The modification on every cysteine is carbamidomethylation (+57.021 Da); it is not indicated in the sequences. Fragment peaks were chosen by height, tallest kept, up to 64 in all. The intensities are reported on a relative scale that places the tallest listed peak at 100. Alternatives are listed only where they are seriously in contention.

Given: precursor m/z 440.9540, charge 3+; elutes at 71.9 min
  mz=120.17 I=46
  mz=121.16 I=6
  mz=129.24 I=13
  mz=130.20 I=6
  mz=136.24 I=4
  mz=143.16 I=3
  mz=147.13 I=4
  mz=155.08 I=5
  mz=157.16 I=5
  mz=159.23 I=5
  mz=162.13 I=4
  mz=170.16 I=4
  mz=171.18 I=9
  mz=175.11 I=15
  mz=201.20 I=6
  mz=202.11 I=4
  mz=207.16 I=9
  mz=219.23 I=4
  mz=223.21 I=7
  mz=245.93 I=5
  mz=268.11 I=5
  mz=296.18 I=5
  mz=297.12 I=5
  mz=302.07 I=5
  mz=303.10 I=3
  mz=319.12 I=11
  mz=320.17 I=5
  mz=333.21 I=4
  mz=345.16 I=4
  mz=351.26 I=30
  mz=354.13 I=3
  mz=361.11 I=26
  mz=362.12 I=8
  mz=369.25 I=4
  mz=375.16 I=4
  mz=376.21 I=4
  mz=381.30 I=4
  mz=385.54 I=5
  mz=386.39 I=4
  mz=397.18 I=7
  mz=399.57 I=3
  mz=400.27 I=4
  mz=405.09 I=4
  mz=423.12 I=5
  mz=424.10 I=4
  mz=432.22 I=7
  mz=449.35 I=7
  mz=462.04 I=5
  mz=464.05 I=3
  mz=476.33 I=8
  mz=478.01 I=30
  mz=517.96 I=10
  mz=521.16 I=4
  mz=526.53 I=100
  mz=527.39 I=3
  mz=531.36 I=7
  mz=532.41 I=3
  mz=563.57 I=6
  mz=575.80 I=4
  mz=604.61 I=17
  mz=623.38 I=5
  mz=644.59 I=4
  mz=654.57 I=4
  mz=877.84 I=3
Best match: LGVPGILQVLRR, 99%
PTMs: none
Elemental formula: C60H109N19O14
Monoisotopic mass: 1319.8401 Da
Mass error: +0.0 ppm
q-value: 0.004
Precursor neutral mass: 1319.840 Da
Residues whose order the peaks leave open: I6-R11
Assigned peaks:
ion	m/z
a2	143.16
b2	171.18
y1	175.11
y8^3	319.12
y9^3	351.26
y7^2	449.35
y8^2	478.01
y9^2	526.53
y11^2	604.61

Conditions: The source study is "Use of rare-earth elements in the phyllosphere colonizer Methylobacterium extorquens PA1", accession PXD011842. Source species: Methylorubrum extorquens PA1. The sample: strain: PA1; material: bacterial cells. Digest: trypsin. Precursors were fragmented using HCD; instrument: Orbitrap Fusion. Fragment tolerance: 0.5 m/z.